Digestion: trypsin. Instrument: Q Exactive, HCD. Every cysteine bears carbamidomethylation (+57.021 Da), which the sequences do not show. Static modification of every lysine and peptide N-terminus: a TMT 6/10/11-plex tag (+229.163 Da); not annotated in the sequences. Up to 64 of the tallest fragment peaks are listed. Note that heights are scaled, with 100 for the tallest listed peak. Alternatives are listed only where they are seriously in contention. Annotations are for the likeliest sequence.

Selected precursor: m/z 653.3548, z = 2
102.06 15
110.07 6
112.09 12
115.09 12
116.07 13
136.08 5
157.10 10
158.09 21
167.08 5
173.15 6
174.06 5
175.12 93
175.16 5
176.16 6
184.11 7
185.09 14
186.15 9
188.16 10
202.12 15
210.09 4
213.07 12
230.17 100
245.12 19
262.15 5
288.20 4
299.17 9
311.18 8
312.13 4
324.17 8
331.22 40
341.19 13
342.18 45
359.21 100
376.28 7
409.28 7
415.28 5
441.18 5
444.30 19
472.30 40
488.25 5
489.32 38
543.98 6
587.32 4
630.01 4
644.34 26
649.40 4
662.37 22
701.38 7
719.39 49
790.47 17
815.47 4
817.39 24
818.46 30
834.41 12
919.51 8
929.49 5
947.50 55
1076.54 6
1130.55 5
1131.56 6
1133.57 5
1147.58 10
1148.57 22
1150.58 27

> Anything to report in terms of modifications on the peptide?
Yes. The peptide carries the following: oxidation to kynurenine on W3.

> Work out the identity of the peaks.
175.12 [y1] | 262.15 [y2] | 488.25 [y4] | 587.32 [y5] | 644.34 [y6] | 834.41 [y7] | 472.30 [b2] | 662.37 [b3] | 719.39 [b4] | 818.46 [b5] | 947.50 [b6] | 158.09 [y1-17] | 245.12 [y2-17] | 341.19 [y3-18] | 342.18 [y3-17] | 817.39 [y7-17] | 701.38 [b4-18] | 929.49 [b6-18] | 331.22 [a1] | 444.30 [a2] | 790.47 [a5] | 919.51 [a6] | 157.10 [int(GV)] | 167.08 [int(PS-18)] | 185.09 [int(PS)] | 102.06 [immonium E] | 112.09 [immonium R-17] | 230.17 [cleaved tag]

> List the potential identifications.
EIW[+3.9949]GVEPSR
Match confidence: very likely
Other contenders: none in contention

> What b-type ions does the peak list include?
b2, b3, b4, b5 and b6.